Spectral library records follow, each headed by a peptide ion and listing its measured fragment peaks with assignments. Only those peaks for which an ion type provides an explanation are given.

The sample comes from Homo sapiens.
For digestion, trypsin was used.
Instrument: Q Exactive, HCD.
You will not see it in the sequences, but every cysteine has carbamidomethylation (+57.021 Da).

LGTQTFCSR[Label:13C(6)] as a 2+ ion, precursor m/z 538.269
676.320[100.0%] [y5] 575.272[47.8%] [y4] 962.450[41.1%] [y8] 804.377[32.4%] [y6] 171.113[27.0%] [b2] 428.203[26.0%] [y3] 472.721[22.2%] [y8-18^2+] 444.210[18.5%] [y7-18^2+]
230.114[18.3%] [internal-TQ] 787.354[15.7%] [y6-17] 393.689[13.8%] [y6-18^2+] 268.173[12.6%] [y2] 905.426[11.3%] [y7] 101.072[10.5%] [immonium Q] 212.104[9.3%] [internal-TQ-18] 141.066[8.3%] [internal-GT-18]
181.139[8.3%] [y1] 944.432[8.0%] [y8-18] 159.077[6.9%] [internal-GT] 143.118[6.8%] [a2] 120.081[6.7%] [immonium F] 945.424[6.6%] [y8-17] 254.150[6.3%] [b3-18] 272.159[6.2%] [b3]
411.176[5.7%] [y3-17]
Probability correct: 0.99

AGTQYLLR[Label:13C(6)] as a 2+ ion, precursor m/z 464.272
570.372[100.0%] [y4] 181.140[49.9%] [y1] 698.433[44.6%] [y5] 681.401[29.3%] [y5-17] 407.308[28.1%] [y3] 101.072[26.4%] [a2] 419.751[26.0%] [y7-18^2+] 294.224[25.2%] [y2]
212.104[23.6%] [b3-18] 230.114[19.7%] [b3] 856.493[19.0%] [y7] 129.066[15.8%] [b2] 136.076[14.1%] [immonium Y]
Probability correct: 0.99

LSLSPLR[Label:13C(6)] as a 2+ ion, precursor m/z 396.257
678.425[100.0%] [y6] 591.396[80.0%] [y5] 478.309[56.8%] [y4] 173.129[53.9%] [a2] 201.124[40.3%] [b2] 391.276[33.2%] [y3] 181.139[28.2%] [y1] 374.250[16.4%] [y3-17]
Probability correct: 0.99